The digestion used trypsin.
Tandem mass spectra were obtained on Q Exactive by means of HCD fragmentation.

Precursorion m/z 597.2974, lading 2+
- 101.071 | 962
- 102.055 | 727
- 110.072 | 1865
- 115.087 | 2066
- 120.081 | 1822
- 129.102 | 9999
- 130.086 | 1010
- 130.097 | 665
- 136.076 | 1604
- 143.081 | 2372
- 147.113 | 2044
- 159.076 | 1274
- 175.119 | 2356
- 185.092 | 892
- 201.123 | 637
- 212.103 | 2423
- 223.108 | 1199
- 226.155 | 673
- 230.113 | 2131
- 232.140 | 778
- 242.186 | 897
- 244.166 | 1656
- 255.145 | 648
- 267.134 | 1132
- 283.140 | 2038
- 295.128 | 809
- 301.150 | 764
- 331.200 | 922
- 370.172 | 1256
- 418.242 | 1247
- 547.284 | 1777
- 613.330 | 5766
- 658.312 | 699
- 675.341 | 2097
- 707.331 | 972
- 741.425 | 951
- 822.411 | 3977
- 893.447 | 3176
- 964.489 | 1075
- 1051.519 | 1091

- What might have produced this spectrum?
  AASAAFQESVGR
Est. probability: 0.99

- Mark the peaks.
  101.07 immonium Q; 102.06 immonium E; 115.09 a_2; 120.08 immonium F; 143.08 b_2; 159.08 int(AS); 175.12 y_1; 212.10 b_3-H2O; 230.11 b_3; 232.14 y_2; 283.14 b_4-H2O; 301.15 b_4; 418.24 y_4; 547.28 y_5; 658.31 y_6-NH3; 675.34 y_6; 822.41 y_7; 893.45 y_8; 964.49 y_9; 1051.52 y_10